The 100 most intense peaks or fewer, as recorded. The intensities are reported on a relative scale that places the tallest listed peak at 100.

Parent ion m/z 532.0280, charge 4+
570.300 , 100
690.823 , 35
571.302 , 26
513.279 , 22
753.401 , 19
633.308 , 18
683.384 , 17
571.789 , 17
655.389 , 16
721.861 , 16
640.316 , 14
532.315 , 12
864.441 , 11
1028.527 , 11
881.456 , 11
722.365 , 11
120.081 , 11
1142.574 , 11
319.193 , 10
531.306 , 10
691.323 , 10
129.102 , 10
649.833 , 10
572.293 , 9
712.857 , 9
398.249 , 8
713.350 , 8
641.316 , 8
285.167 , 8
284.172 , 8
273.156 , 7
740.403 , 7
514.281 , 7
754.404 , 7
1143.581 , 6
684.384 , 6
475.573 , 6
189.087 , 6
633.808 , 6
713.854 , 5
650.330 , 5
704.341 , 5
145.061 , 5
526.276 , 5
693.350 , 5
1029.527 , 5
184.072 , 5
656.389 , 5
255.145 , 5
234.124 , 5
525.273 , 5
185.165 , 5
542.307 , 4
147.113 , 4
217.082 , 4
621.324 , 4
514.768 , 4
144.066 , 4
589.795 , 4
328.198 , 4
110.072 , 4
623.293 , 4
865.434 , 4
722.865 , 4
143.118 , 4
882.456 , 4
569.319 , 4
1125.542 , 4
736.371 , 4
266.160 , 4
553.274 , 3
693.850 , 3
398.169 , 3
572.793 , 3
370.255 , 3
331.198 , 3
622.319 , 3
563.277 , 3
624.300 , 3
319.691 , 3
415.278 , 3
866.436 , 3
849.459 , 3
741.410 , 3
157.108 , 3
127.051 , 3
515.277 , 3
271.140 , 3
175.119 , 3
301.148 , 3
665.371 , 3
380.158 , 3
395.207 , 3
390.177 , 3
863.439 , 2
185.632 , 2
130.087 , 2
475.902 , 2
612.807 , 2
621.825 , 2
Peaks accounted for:
y1	147.11
y2	284.17
y4	526.28
y5	640.32
y6	753.40
y7	881.46
y8	1028.53
y8++	514.77
y9	1142.57
y9++	571.79
y10++	621.32
y11++	649.83
y12++	693.35
y13++	721.86
b2	285.17
b3	398.25
b4	513.28
b5	570.30
b6	683.38
b7	740.40
y1-H2O	129.10
y1-NH3	130.09
y2-H2O	266.16
y3-NH3	395.21
y5-NH3	623.29
y6-NH3	736.37
y9-NH3	1125.54
y9-NH3++	563.28
y10-NH3++	612.81
y13-H2O++	712.86
y13-NH3++	713.35
b5-NH3	553.27
b6-H2O	665.37
a3	370.26
a5	542.31
a6	655.39
int(GS-H2O)	127.05
int(GS)	145.06
int(GVN)	271.14
int(GSGV)	301.15
int(NFQ)	390.18
immonium H	110.07
immonium F	120.08
b4 isotope	514.28
b5 isotope	571.30
y9++ isotope	572.29
y9++ 2nd isotope	572.79
y10++ isotope	621.83
y5-NH3 isotope	624.30
y5 isotope	641.32
y11++ isotope	650.33
a6 isotope	656.39
b6 isotope	684.38
y12++ isotope	693.85
y13-NH3++ isotope	713.85
y13++ isotope	722.37
y13++ 2nd isotope	722.87
b7 isotope	741.41
y6 isotope	754.40
y7 isotope	882.46
y8 isotope	1029.53
y9 isotope	1143.58
Peptide candidates:
- RQIDGIGSGVNFQLNNQHK: secure, 99%
Mods: none
Precursor error: +0.2 ppm
Cleavages seen: 16 of 18
Source protein: F-box only protein 4 (FBXO4, Q9UKT5)
Position in protein: 212-230
Residues the ladder does not order: R1-Q2, N16-Q17

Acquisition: Sample organism: Homo sapiens. Fragmentation was carried out by HCD.